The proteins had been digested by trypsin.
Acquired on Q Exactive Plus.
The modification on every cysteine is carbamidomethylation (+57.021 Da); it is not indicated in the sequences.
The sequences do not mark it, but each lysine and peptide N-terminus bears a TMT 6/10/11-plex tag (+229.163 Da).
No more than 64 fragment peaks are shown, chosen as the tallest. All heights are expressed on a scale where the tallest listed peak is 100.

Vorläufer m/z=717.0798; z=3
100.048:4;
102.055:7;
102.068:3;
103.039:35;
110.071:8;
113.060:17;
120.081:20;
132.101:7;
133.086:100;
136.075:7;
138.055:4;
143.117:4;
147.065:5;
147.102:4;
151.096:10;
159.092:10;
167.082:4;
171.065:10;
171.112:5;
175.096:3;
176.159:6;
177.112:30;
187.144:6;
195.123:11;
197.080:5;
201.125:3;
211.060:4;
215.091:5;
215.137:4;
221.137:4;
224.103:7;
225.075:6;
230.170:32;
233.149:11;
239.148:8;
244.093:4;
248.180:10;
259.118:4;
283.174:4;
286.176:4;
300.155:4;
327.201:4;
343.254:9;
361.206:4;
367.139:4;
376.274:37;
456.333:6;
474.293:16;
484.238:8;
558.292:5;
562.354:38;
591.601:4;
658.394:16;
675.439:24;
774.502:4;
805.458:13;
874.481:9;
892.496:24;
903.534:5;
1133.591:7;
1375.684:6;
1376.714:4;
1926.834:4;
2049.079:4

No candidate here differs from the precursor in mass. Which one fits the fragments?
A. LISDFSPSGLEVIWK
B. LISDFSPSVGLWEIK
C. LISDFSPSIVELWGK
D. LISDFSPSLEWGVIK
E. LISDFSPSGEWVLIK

A - LISDFSPSGLEVIWK.

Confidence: secure, 99%
Peak labels: Imm-E at 102.055, Imm-F at 120.081, Imm-W at 159.092, tag ion at 230.170, internal-GLE at 300.155, b1 at 343.254, y1 at 376.274, b2 at 456.333, internal-PSGLE at 484.238, y2 at 562.354, b4 at 658.394, y3 at 675.439, y4 at 774.502, b5 at 805.458, b6-H2O at 874.481, b6 at 892.496, y5 at 903.534, b9 at 1133.591